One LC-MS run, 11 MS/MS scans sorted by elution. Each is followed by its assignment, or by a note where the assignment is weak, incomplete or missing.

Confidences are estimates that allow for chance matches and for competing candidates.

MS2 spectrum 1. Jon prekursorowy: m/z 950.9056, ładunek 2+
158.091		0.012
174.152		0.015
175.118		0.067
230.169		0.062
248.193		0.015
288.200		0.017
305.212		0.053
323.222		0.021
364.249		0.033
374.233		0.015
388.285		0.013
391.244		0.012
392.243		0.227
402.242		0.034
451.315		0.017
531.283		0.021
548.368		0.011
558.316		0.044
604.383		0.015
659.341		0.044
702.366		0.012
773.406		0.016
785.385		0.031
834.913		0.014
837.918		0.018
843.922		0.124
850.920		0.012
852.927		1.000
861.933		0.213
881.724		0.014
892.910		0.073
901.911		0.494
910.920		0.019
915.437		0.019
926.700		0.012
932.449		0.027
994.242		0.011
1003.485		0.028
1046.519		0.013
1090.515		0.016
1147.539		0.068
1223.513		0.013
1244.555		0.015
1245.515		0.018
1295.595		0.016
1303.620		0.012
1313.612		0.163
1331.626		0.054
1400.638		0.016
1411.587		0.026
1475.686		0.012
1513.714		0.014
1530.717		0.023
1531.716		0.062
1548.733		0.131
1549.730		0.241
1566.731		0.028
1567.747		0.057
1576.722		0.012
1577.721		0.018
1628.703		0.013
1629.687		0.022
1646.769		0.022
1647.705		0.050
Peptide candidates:
1) (+304.21)-S(+79.97)PSGSAFGS(+79.97)QENLR (0.50)
2) (+304.21)-SPS(+79.97)GSAFGS(+79.97)QENLR (0.50)
Precursor neutral mass: 1899.797 Da
Assigned peaks (first sequence): 158.091: y1-NH3; 175.118: y1; 288.200: y2; 305.212: whole tag; 402.242: y3; 531.283: y4; 558.316: b3-H3PO4; 659.341: y5; 702.366: b5-H3PO4; 773.406: b6-H3PO4; 785.385: y7-H3PO4; 901.911: prec-H3PO4++; 932.449: y8-H3PO4; 1003.485: y9-H3PO4; 1090.515: y10-H3PO4; 1147.539: y11-H3PO4; 1245.515: y11; 1331.626: y13-H3PO4; 1411.587: y13-H2O; 1628.703: b13-H3PO4

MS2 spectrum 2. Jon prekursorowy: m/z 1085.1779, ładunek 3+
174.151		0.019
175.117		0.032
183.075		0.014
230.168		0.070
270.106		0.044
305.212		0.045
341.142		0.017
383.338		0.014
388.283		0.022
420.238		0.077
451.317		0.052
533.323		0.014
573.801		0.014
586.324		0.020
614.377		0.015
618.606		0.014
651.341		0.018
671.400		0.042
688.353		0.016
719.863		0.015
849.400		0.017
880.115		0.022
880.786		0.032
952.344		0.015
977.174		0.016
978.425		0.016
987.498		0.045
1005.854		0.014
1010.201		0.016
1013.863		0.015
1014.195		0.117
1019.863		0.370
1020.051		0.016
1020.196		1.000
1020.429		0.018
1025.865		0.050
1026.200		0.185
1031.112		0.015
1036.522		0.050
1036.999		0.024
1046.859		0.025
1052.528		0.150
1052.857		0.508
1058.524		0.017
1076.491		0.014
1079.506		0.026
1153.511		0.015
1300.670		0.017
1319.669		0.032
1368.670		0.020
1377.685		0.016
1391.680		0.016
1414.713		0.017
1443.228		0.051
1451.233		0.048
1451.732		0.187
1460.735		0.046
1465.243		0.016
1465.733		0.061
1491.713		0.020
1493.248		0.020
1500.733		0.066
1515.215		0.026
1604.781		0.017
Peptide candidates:
1) (+304.21)-DLPAQRGEES(+79.97)S(+79.97)EEEEK(+304.21)GYK(+304.21) (0.90)
Chemical formula: C114[13C]21H218N28[15N]6O53P2
Source protein: HIRA-interacting protein 3 (HIRIP3, Q9BW71)
Precursor neutral mass: 3252.512 Da
Assigned peaks: 305.212: whole tag; 420.238: b1; 451.317: y1; 533.323: b2; 586.324: b8++; 614.377: y2; 671.400: y3; 1052.528: prec-H3PO4+++; 1052.857: prec-H3PO4+++ isotope; 1079.506: prec-NH3+++; 1300.670: b9; 1368.670: y18-H3PO4++

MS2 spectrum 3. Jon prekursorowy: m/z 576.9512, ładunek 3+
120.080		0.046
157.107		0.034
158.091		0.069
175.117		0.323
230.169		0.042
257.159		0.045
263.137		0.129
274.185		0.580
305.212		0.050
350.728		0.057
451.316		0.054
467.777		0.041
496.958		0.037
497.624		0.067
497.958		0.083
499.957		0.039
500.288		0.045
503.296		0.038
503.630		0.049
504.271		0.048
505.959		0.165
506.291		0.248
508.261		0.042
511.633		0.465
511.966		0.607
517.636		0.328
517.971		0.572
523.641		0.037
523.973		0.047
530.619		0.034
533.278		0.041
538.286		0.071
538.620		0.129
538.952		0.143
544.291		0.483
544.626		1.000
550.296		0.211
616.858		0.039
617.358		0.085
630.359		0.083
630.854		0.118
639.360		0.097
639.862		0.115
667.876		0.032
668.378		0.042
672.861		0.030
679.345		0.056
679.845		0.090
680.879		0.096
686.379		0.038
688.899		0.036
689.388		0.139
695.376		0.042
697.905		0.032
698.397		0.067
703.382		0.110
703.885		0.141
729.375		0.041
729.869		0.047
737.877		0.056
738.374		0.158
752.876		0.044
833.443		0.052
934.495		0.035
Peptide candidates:
1) (+304.21)-RRT(+79.97)FS(+79.97)LTEVR (0.95)
2) (+304.21)-RRT(+79.97)FSLT(+79.97)EVR (0.05)
Chemical formula: C62[13C]7H120N20[15N]2O25P2
Source protein: Chromosome-associated kinesin KIF4A (KIF4A, O95239)
Precursor neutral mass: 1727.832 Da
Assigned peaks (first sequence): 120.080: imm. F; 157.107: y1-H2O; 158.091: y1-NH3; 175.117: y1; 257.159: y2-NH3; 274.185: y2; 305.212: whole tag; 350.728: b3-H3PO4++; 504.271: y4; 544.291: prec-H3PO4+++; 617.358: y5; 679.345: b8-H3PO4++; 679.845: b8-H3PO4++ isotope; 686.379: y6-H3PO4; 833.443: y7-H3PO4

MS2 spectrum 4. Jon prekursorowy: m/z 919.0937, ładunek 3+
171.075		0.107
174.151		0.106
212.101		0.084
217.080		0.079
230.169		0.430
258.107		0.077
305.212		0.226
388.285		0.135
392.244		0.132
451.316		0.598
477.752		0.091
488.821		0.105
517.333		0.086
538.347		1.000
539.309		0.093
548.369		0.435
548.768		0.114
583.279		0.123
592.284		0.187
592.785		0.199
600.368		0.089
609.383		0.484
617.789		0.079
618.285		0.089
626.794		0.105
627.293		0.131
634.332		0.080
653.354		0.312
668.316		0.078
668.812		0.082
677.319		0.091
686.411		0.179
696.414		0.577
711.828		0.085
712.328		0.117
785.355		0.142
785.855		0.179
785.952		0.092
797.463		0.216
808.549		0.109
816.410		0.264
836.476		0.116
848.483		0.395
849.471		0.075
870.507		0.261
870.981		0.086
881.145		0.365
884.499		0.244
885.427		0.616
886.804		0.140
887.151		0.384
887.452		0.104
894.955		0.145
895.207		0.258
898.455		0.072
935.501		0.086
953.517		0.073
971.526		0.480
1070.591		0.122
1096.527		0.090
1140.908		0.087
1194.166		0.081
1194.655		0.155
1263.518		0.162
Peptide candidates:
1) (+304.21)-SFNYS(+79.97)PNSSTSEVSSTSASK(+304.21) (0.99)
Chemical formula: C101[13C]14H182N25[15N]4O46P
Precursor neutral mass: 2754.259 Da
Assigned peaks: 212.101: internal PN; 217.080: internal SE; 305.212: whole tag; 392.244: b1; 451.316: y1; 477.752: y7-NH3++; 538.347: y2; 539.309: b2; 609.383: y3; 653.354: b3; 696.414: y4; 797.463: y5; 816.410: b4; 884.499: y6; 953.517: y7-H2O; 971.526: y7; 1070.591: y8; 1096.527: b7-H3PO4; 1263.518: b8-H2O

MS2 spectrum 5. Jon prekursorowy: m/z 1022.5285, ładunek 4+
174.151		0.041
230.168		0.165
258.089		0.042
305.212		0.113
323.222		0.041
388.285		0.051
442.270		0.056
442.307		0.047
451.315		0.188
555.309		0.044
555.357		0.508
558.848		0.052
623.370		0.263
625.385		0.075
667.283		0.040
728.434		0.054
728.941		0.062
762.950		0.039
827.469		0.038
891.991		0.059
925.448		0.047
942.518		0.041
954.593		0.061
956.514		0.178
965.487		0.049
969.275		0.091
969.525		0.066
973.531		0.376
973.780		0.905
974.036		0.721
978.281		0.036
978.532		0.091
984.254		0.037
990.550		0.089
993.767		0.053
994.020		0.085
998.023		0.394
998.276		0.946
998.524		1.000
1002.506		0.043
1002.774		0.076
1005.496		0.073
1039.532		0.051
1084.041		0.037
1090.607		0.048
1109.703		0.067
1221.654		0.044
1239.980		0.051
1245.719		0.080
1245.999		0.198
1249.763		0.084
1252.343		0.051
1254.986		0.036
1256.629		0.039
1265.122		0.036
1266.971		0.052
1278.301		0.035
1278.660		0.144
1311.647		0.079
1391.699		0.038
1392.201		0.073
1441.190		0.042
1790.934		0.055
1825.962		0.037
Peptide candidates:
1) (+304.21)-HIK(+304.21)EEPLS(+79.97)EEEPC(+57.02)TSTAIAS(+79.97)PEK(+304.21)K(+304.21) (0.90)
Chemical formula: C147[13C]28H290N34[15N]8O61P2S
Source protein: Nucleolar protein 58 (NOP58, Q9Y2X3)
Precursor neutral mass: 4086.085 Da
Assigned peaks: 305.212: whole tag; 442.270: b1; 442.307: y2++; 451.315: y1; 555.357: b2; 558.848: b4++; 623.370: b5++; 625.385: y6-H3PO4++; 728.434: b7++; 728.941: b7++ isotope; 762.950: b8-H3PO4++; 827.469: b9-H3PO4++; 891.991: b10-H3PO4++; 956.514: b11-H3PO4++; 990.550: y13-H3PO4++; 998.023: prec-H3PO4++++; 998.276: prec-H3PO4++++ isotope; 998.524: prec-H3PO4++++ 2nd isotope; 1005.496: b11++; 1039.532: y13++; 1109.703: y4; 1245.719: b5; 1249.763: y6-H3PO4; 1265.122: b17-H3PO4++

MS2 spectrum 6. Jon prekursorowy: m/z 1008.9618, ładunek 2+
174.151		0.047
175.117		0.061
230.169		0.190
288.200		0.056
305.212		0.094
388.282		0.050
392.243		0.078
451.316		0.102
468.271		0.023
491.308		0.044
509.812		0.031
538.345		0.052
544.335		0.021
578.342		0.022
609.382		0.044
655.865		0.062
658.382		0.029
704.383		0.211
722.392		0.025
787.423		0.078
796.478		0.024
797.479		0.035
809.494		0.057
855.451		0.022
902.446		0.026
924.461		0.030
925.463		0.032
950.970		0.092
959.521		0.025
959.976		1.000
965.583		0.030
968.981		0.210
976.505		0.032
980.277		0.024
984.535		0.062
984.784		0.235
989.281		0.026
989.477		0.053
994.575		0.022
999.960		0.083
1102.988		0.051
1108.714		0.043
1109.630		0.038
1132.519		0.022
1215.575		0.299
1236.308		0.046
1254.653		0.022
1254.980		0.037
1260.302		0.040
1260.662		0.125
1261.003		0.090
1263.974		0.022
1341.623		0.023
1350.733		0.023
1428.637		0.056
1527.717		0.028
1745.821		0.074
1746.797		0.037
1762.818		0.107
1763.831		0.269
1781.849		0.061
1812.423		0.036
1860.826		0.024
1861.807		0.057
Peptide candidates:
1) (+304.21)-SVSGS(+79.97)PESDELQELR (0.99)
Chemical formula: C74[13C]7H135N20[15N]2O35P
Source protein: Treslin (TICRR, Q7Z2Z1)
Precursor neutral mass: 2015.909 Da
Assigned peaks: 175.117: y1; 288.200: y2; 305.212: whole tag; 392.243: b1; 491.308: b2; 578.342: b3; 658.382: y5; 704.383: b5-H3PO4; 787.423: y6; 902.446: y7; 959.976: prec-H3PO4++; 989.477: y8; 999.960: prec-H2O++; 1132.519: b9-H3PO4; 1215.575: y10; 1341.623: y12-H3PO4; 1428.637: y13-H3PO4; 1527.717: y14-H3PO4

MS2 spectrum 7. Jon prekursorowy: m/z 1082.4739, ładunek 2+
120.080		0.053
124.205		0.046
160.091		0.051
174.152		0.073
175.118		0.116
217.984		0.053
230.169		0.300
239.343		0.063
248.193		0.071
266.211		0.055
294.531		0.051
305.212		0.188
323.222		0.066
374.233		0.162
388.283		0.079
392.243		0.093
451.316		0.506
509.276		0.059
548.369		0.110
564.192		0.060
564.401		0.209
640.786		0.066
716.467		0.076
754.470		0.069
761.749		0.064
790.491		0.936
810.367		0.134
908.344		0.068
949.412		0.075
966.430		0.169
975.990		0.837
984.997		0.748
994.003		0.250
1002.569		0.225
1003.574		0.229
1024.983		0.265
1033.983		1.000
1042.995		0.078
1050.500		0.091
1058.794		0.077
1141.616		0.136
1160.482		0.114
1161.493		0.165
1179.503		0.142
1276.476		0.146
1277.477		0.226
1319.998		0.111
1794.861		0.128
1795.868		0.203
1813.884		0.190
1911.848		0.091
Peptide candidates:
1) (+304.21)-S(+79.97)C(+57.02)FESS(+79.97)PDPELK(+304.21) (0.65)
2) (+304.21)-S(+79.97)C(+57.02)FES(+79.97)SPDPELK(+304.21) (0.25)
Source protein: Serine/arginine repetitive matrix protein 2 (SRRM2, Q9UQ35)
Precursor neutral mass: 2162.933 Da
Assigned peaks (first sequence): 120.080: imm. F; 305.212: whole tag; 451.316: y1; 564.401: y2; 790.491: y4; 810.367: b4-H3PO4; 908.344: b4; 1002.569: y6; 1003.574: y6 isotope; 1276.476: b8-H3PO4; 1277.477: b8-H3PO4 isotope

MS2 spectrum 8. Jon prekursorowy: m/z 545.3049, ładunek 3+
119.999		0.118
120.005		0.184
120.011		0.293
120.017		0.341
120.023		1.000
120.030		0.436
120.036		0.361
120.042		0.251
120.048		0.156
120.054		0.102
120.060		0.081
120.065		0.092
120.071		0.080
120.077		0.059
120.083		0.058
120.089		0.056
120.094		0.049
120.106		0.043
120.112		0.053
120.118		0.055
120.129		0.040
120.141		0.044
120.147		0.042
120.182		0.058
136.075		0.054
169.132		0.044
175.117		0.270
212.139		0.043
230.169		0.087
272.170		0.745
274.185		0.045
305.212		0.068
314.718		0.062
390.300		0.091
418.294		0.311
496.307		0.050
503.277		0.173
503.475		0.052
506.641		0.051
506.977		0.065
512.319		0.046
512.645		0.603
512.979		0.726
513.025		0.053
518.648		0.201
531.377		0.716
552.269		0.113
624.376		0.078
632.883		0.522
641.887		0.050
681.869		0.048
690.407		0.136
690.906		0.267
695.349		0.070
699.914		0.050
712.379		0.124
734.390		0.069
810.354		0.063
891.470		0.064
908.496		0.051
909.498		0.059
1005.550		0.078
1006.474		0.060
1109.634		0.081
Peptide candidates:
1) (+304.21)-LLPPVGTGRS(+79.97)PR (0.98)
Chemical formula: C63[13C]7H122N19[15N]2O21P
Source protein: Uridine-cytidine kinase-like 1 (UCKL1, Q9NWZ5)
Precursor neutral mass: 1632.893 Da
Assigned peaks: 175.117: y1; 272.170: y2; 305.212: whole tag; 390.300: a1; 418.294: b1; 503.277: y10-H3PO4++; 512.645: prec-H3PO4+++; 512.979: prec-H3PO4+++ isotope; 531.377: b2; 552.269: y10++; 632.883: b10-H3PO4++; 681.869: b10++; 712.379: y7-H3PO4; 810.354: y7; 908.496: y9-H3PO4; 1005.550: y10-H3PO4; 1006.474: y9

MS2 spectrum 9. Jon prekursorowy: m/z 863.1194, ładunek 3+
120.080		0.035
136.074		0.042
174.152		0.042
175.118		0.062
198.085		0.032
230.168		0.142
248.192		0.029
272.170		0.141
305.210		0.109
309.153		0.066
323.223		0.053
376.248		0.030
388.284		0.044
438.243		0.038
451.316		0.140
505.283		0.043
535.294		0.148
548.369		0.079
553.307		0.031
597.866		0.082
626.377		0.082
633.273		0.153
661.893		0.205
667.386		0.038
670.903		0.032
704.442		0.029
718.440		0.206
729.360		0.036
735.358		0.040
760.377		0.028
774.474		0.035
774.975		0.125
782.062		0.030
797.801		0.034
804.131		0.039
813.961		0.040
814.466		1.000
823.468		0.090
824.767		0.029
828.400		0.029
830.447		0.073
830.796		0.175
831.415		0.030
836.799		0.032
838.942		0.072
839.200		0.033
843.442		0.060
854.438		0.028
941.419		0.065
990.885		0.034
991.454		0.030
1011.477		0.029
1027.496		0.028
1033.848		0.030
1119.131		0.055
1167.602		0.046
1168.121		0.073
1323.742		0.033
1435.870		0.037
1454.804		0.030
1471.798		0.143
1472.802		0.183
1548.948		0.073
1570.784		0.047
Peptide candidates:
1) (+304.21)-K(+304.21)SVAAEGALLPQT(+79.97)PPS(+79.97)PR (0.99)
Chemical formula: C96[13C]14H187N25[15N]4O37P2
Source protein: Ras-specific guanine nucleotide-releasing factor RalGPS2 (RALGPS2, Q86X27)
Precursor neutral mass: 2586.336 Da
Assigned peaks: 175.118: y1; 272.170: y2; 305.210: whole tag; 438.243: y4-H3PO4; 535.294: y5-H3PO4; 597.866: b6++; 626.377: b7++; 633.273: y5; 661.893: b8++; 718.440: b9++; 774.975: b10++; 941.419: y8-H3PO4; 1435.870: b9; 1548.948: b10

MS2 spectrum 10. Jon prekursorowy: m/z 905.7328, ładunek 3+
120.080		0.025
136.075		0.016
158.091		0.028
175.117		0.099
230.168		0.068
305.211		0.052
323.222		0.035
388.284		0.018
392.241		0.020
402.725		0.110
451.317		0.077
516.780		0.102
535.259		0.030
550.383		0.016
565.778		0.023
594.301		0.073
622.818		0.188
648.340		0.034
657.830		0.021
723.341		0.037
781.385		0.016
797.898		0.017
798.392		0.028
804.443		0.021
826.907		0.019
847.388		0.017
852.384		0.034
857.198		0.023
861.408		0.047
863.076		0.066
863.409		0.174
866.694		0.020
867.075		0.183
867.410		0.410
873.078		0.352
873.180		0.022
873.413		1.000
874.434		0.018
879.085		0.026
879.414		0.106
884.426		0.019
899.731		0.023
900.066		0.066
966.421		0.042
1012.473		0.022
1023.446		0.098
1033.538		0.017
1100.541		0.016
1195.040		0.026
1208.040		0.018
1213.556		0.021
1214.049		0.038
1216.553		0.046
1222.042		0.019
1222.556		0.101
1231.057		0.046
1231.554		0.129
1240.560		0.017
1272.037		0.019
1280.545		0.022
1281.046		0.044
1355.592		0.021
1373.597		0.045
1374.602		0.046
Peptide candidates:
1) (+304.21)-SSDEENGPPSS(+79.97)PDLDRIAASMR (0.85)
2) (+304.21)-SSDEENGPPS(+79.97)SPDLDRIAASMR (0.15)
Chemical formula: C101[13C]7H177N30[15N]2O45PS
Precursor neutral mass: 2714.177 Da
Assigned peaks (first sequence): 158.091: y1-NH3; 175.117: y1; 305.211: whole tag; 392.241: b1; 402.725: y7++; 516.780: y9++; 535.259: y5; 565.778: y10-NH3++; 594.301: b3; 622.818: y11++; 648.340: y6; 723.341: b4; 797.898: y15-H3PO4++; 804.443: y7; 852.384: b5; 873.078: prec-H3PO4+++; 873.413: prec-H3PO4+++ isotope; 899.731: prec-H2O+++; 900.066: prec-NH3+++; 966.421: b6; 1012.473: y19-H3PO4++; 1023.446: b7; 1373.597: b11-H3PO4; 1374.602: b11-H3PO4 isotope

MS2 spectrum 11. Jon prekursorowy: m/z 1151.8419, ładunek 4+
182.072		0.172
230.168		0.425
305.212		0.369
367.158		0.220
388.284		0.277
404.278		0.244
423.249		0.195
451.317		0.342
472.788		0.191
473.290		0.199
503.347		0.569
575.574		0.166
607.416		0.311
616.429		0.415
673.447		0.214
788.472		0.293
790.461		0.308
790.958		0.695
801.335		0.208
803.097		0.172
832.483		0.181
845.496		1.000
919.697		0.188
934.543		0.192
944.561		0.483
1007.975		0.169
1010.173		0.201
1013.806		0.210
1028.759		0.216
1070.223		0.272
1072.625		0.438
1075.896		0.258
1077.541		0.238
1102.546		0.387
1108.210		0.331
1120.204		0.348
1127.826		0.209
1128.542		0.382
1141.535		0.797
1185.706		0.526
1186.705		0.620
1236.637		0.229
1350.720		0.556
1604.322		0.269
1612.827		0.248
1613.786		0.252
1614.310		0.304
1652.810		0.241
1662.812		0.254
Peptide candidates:
1) (+304.21)-VVLGDGVQLPPGDYSTT(+79.97)PGGTLFSTT(+79.97)PGGTRIIYDRK(+304.21) (0.10)
2) (+304.21)-VVLGDGVQLPPGDYS(+79.97)TT(+79.97)PGGTLFSTTPGGTRIIYDRK(+304.21) (0.10)
3) (+304.21)-VVLGDGVQLPPGDYSTT(+79.97)PGGTLFS(+79.97)TTPGGTRIIYDRK(+304.21) (0.05)
4) (+304.21)-VVLGDGVQLPPGDYS(+79.97)TTPGGTLFSTT(+79.97)PGGTRIIYDRK(+304.21) (0.05)
5) another sequence or form (0.70)
Precursor neutral mass: 4603.338 Da
Assigned peaks (first sequence): 305.212: whole tag; 367.158: internal PPGD; 404.278: b1; 451.317: y1; 503.347: b2; 607.416: y2; 616.429: b3; 673.447: b4; 788.472: b5; 790.461: y11++; 845.496: b6; 944.561: b7; 1072.625: b8; 1185.706: b9; 1186.705: b9 isotope

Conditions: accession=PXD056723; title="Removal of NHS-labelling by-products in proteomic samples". Organisms in this study: Homo sapiens and Bos taurus. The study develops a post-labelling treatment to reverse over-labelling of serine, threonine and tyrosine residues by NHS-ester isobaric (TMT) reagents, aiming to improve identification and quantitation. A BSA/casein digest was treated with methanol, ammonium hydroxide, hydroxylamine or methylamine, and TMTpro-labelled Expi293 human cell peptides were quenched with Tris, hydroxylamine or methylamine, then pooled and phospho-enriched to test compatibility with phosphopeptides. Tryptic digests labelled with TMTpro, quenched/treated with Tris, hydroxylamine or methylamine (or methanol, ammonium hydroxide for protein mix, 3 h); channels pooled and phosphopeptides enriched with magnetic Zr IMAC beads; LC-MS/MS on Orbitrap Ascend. The sample: strain: Expi293; material: cell line tryptic peptides; treatment: pooled quench conditions; extract: phosphopeptide enriched (Zr IMAC); pooled channels: Tris, hydroxylamine, methylamine quench. Digestion enzyme: trypsin. Spectra from Orbitrap Ascend, fragmentation method HCD.